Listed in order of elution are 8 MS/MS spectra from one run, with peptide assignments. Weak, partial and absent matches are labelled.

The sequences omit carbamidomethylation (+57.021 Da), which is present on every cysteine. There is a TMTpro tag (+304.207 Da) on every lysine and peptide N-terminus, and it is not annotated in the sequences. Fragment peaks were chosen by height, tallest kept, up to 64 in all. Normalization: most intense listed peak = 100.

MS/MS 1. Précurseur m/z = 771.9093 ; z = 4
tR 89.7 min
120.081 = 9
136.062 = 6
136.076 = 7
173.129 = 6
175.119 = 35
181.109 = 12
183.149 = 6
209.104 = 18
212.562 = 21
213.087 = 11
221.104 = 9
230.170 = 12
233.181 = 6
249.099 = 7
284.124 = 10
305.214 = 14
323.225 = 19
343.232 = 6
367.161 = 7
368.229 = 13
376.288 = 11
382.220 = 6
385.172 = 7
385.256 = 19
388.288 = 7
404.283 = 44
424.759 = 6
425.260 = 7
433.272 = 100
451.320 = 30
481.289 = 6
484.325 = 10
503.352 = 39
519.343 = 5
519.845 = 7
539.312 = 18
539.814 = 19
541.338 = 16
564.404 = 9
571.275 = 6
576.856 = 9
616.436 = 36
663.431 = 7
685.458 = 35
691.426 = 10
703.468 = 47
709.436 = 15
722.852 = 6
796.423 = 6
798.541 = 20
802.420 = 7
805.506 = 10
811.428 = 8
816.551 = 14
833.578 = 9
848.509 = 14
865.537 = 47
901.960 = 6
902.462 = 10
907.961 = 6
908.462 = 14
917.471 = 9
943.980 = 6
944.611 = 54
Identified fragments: 175.119 y1, 181.109 int(HA-CO), 209.104 int(HA), 213.087 int(PD), 284.124 int(APD), 305.214 whole tag, 368.229 y3-NH3, 376.288 a1, 382.220 int(PQR), 385.172 int(PDAT), 385.256 y3, 404.283 b1, 424.759 y7-NH3++, 425.260 y7-NH3++ isotope, 433.272 y7++, 481.289 int(PQRV), 484.325 y4, 503.352 b2, 539.312 y9++, 539.814 y9++ isotope, 541.338 b7++, 576.856 b8++, 616.436 b3, 685.458 b4-H2O, 691.426 int(PQRVPL), 703.468 b4, 798.541 b5-H2O, 816.551 b5, 848.509 y7-NH3, 865.537 y7, 944.611 b6
Sequences that fit:
* VVLSLQHAPDATSNST[+79.9663]PDPQRVPLR selected as M+2 (35%)
* VVLSLQHAPDATS[+79.9663]NSTPDPQRVPLR selected as M+2 (25%)
* VVLSLQHAPDATSNS[+79.9663]TPDPQRVPLR selected as M+2 (20%)
* VVLSLQHAPDAT[+79.9663]SNSTPDPQRVPLR selected as M+2 (15%)
Too few site-determining ions to place the modification firmly.

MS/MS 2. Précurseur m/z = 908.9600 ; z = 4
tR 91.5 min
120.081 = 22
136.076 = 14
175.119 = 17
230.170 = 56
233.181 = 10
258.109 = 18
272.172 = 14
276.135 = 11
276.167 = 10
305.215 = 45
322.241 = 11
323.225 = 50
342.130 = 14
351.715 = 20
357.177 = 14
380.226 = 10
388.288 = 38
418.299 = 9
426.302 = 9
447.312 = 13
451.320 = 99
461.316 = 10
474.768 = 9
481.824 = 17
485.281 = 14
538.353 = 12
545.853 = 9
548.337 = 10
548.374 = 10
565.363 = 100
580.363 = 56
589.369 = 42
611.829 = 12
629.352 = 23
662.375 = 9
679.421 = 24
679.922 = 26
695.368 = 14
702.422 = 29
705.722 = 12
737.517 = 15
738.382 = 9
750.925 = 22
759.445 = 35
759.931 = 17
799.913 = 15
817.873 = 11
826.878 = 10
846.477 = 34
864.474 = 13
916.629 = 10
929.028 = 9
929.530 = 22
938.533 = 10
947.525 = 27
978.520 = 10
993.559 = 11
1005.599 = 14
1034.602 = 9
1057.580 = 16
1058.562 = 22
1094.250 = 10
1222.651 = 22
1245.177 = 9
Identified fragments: 120.081 imm F, 258.109 int(QE), 276.135 int(FQ), 305.215 whole tag, 342.130 int(PED), 351.715 y3++, 357.177 int(VQE), 380.226 y4++, 447.312 b2++, 451.320 y1, 481.824 b3-H3PO4++, 545.853 b4-H3PO4++, 548.337 y2-NH3, 565.363 y2, 611.829 y8++, 629.352 b5-H3PO4++, 702.422 y3, 737.517 b1, 759.445 y4, 799.913 b8-H3PO4++, 846.477 y5, 947.525 y6, 1057.580 y7-H2O, 1058.562 y7-NH3, 1222.651 y8
Sequences that fit:
* KRS[+79.9663]QS[+79.9663]PEDLSGVQEVFQTSGHNK selected as M+2 (85%)
* KRS[+79.9663]QSPEDLS[+79.9663]GVQEVFQTSGHNK selected as M+2 (10%)
Too few site-determining ions to place the modification firmly.

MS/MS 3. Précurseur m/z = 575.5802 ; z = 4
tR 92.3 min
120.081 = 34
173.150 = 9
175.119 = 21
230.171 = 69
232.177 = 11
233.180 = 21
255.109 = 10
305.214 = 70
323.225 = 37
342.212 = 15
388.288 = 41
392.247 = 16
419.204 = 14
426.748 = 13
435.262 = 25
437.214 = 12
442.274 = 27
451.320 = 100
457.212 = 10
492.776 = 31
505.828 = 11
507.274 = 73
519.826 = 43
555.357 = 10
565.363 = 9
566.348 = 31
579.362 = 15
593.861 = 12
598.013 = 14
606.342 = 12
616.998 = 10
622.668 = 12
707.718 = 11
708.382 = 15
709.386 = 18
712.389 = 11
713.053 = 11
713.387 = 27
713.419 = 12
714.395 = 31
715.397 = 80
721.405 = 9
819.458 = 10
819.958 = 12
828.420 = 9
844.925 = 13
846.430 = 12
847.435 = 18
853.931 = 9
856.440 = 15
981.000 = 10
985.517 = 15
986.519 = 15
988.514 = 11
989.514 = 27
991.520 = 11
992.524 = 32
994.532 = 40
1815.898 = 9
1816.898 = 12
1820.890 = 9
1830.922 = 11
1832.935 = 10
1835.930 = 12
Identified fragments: 120.081 imm F, 305.214 whole tag, 392.247 b1, 419.204 int(DRF), 426.748 y4-NH3++, 435.262 y4++, 451.320 y1, 492.776 y5++, 507.274 b2, 519.826 b4++, 566.348 y2, 598.013 y9+++, 606.342 b3, 713.419 y3, 715.397 b7++
Sequences that fit:
* SDVKFEDRFDK selected as M+1 (99%)

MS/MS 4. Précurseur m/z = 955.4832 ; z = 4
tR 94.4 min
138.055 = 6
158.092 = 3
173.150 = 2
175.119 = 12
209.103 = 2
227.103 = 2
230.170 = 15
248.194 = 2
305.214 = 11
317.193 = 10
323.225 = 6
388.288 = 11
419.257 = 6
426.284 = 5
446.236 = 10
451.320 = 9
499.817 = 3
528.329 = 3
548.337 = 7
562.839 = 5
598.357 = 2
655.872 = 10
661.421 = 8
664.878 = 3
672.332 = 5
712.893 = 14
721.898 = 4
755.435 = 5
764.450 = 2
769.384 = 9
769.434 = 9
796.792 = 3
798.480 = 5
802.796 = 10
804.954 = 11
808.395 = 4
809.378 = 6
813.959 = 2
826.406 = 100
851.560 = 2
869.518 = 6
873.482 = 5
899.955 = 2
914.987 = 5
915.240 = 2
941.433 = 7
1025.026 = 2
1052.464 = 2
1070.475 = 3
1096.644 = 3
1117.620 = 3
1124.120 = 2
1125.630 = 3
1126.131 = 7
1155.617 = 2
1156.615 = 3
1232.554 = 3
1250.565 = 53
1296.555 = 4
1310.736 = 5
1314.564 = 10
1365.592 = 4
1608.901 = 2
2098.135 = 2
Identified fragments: 158.092 y1-NH3, 175.119 y1, 209.103 int(AH), 227.103 int(PE), 305.214 whole tag, 317.193 y3, 419.257 b1, 426.284 b2++, 446.236 y4, 499.817 b3++, 528.329 b4++, 548.337 int(KD), 562.839 b5-H3PO4++, 598.357 b6-H3PO4++, 655.872 b7-H3PO4++, 661.421 int(LKD), 672.332 y6, 712.893 b8-H3PO4++, 769.384 y7, 769.434 b9-H3PO4++, 798.480 int(HLKD), 804.954 b10-H3PO4++, 808.395 y8-H2O, 809.378 y8-NH3, 826.406 y8, 851.560 b2, 873.482 b11-H3PO4++, 941.433 y9, 1052.464 y10-H2O, 1070.475 y10, 1250.565 y12-CH4SO, 1296.555 y12-H2O, 1310.736 b7-H3PO4, 1314.564 y12, 1365.592 y13-CH4SO, 1608.901 b10-H3PO4
Sequences that fit:
* NKFGS[+79.9663]ADNIAHLKDPM[+15.9949]EDGPPEEAAR selected as M+1 (90%)
* NKFGS[+79.9663]ADNIAHLKDP[+15.9949]MEDGPPEEAAR selected as M+1 (10%)
Too few site-determining ions to place the modification firmly.

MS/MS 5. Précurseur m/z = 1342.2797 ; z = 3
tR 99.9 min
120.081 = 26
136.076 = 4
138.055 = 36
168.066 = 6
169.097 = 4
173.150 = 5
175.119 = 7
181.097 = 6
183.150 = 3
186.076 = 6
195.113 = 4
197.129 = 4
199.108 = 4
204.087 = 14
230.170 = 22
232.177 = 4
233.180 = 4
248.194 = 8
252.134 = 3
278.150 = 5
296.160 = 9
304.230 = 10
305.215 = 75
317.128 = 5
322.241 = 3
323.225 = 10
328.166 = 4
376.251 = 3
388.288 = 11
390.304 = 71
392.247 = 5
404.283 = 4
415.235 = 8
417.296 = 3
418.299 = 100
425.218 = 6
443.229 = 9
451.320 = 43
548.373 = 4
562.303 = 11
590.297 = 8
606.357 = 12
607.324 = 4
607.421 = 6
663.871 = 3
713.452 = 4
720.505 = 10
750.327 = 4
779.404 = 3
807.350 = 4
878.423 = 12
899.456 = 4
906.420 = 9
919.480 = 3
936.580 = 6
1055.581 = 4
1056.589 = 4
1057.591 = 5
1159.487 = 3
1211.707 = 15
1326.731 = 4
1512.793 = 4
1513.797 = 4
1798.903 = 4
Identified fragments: 120.081 imm F, 181.097 int(PT-H2O), 195.113 int(PP), 199.108 int(PT), 278.150 int(PPT-H2O), 296.160 int(PPT), 305.215 whole tag, 317.128 int(CGV), 390.304 a1, 418.299 b1, 443.229 int(PPTF), 451.320 y1, 590.297 int(PPTFF), 606.357 y7++, 607.421 y2, 663.871 y8++, 713.452 b4, 720.505 y3, 750.327 int(PPTFFC), 899.456 y13++, 936.580 y5, 1211.707 y7, 1326.731 y8, 1512.793 y10, 1513.797 y10 isotope
Sequences that fit:
* LPPTFFCGVCS[+79.9663]DTDEDNGNGEDFQSELRK selected as M+2 (50%)
* LPPTFFCGVCSDT[+79.9663]DEDNGNGEDFQSELRK selected as M+2 (25%)
* LPPT[+79.9663]FFCGVCSDTDEDNGNGEDFQSELRK selected as M+2 (10%)
Too few site-determining ions to place the modification firmly.

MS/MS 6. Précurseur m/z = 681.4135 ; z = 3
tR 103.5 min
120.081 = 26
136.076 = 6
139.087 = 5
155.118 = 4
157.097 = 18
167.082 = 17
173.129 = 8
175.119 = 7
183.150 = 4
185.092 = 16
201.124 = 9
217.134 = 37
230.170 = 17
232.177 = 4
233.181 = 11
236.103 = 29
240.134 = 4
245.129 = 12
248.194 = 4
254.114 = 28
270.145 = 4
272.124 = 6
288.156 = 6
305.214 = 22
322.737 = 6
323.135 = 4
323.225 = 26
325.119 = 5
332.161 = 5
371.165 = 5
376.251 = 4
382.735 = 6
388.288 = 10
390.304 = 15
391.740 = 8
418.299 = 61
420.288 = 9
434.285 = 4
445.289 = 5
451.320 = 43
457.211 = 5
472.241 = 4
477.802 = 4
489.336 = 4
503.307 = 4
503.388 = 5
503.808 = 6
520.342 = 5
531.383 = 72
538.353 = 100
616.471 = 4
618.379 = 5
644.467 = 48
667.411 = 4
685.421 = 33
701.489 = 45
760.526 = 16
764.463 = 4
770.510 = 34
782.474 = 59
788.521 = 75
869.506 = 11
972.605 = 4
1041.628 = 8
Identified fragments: 120.081 imm F, 157.097 int(SP-CO), 167.082 int(SP-H2O), 173.129 int(SL-CO), 185.092 int(SP), 201.124 int(SL), 217.134 int(PF-CO), 245.129 int(PF), 254.114 int(SPS-H2O), 270.145 int(SSL-H2O), 272.124 int(SPS), 288.156 int(SSL), 305.214 whole tag, 332.161 int(SPF), 382.735 y4-H2O++, 390.304 a1, 391.740 y4++, 418.299 b1, 451.320 y1, 472.241 int(PSSLS), 503.388 a2, 520.342 y2-H2O, 531.383 b2, 538.353 y2, 616.471 a3, 644.467 b3, 667.411 y3-H2O, 685.421 y3, 701.489 b4, 760.526 a5, 764.463 y4-H2O, 770.510 b5-H2O, 782.474 y4, 788.521 b5, 869.506 y5, 972.605 b7, 1041.628 b8-H2O
Sequences that fit:
* LLLGSPSSLSPFSK selected as M+1 (99%)

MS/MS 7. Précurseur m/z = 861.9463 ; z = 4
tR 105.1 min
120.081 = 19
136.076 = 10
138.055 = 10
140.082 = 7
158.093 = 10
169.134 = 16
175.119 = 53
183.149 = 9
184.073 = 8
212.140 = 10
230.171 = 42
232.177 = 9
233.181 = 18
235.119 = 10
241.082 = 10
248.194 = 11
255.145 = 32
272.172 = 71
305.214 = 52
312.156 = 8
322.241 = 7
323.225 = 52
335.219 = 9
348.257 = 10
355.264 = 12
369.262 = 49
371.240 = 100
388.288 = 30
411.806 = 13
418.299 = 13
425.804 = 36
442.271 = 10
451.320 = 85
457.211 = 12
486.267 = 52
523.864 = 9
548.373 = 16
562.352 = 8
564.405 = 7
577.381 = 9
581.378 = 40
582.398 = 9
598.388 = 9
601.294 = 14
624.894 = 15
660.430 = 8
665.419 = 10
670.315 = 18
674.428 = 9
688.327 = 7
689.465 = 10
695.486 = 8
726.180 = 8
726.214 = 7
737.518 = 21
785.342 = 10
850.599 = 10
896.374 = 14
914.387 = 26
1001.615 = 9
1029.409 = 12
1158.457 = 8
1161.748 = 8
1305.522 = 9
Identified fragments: 120.081 imm F, 158.093 y1-NH3, 175.119 y1, 255.145 y2-NH3, 272.172 y2, 305.214 whole tag, 312.156 int(PVD), 369.262 b1++, 371.240 y3, 425.804 b2++, 486.267 y4, 523.864 b4++, 581.378 b5++, 601.294 y5, 624.894 b6++, 665.419 b7-H2O++, 670.315 y6-H3PO4, 674.428 b7++, 737.518 b1, 785.342 y7-H3PO4, 850.599 b2, 914.387 y8-H3PO4, 1029.409 y9-H3PO4, 1158.457 y10-H3PO4, 1161.748 b5, 1305.522 y11-H3PO4
Sequences that fit:
* KLPVDSVFNKFEDEDS[+79.9663]DDVPR selected as M+1 (98%)

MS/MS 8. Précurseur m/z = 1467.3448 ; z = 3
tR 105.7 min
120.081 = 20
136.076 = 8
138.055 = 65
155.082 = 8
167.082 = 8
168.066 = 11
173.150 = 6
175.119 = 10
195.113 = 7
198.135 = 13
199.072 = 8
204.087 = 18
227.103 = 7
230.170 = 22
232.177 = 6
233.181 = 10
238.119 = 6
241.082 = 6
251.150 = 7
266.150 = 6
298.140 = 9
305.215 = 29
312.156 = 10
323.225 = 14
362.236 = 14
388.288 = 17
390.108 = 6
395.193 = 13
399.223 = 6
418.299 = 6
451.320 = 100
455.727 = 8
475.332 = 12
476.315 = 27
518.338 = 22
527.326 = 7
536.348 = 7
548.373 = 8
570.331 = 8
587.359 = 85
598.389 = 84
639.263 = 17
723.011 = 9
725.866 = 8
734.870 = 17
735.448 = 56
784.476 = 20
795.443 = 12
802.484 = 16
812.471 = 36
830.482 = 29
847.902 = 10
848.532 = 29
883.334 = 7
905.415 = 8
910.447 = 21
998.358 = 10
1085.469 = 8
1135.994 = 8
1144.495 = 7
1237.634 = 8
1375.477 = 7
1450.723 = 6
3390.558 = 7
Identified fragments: 120.081 imm F, 136.076 imm Y, 195.113 int(PP), 251.150 int(LH), 266.150 int(PPA), 298.140 int(PAE), 305.215 whole tag, 362.236 b1, 390.108 int(NCD), 395.193 int(PPAE), 399.223 int(VAID), 451.320 y1, 455.727 b5++, 518.338 b2, 587.359 b3-H3PO4, 598.389 y2, 639.263 int(PPAEED), 725.866 b11-H3PO4++, 735.448 y3, 812.471 b5-H3PO4, 847.902 b13-H3PO4++, 848.532 y4, 905.415 b14-H3PO4++, 910.447 b5, 1144.495 b18-H3PO4++, 1237.634 y7, 1450.723 b11-H3PO4
Sequences that fit:
* GRS[+79.9663]PQPPAEEDEDDFDDTLVAIDTYNCDLHFK selected as M+2 (90%)

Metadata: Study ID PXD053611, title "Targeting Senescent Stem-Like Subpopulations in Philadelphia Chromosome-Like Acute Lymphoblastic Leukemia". The sample comes from Mus musculus. Sample details: run type: fraction series; material: leukemia cells from xenograft; health: CRLF2-rearranged Ph-like B-cell acute lymphoblastic leukemia; treatment: ruxolitinib in vivo; extract: TiO2 phosphopeptide enrichment; mixed channels: ruxolitinib 0, 3, 7, 28, 56 days in two xenograft models; fraction: 19. The enzyme used for digestion was trypsin. The spectra come from Q Exactive HF, and fragmentation was by HCD.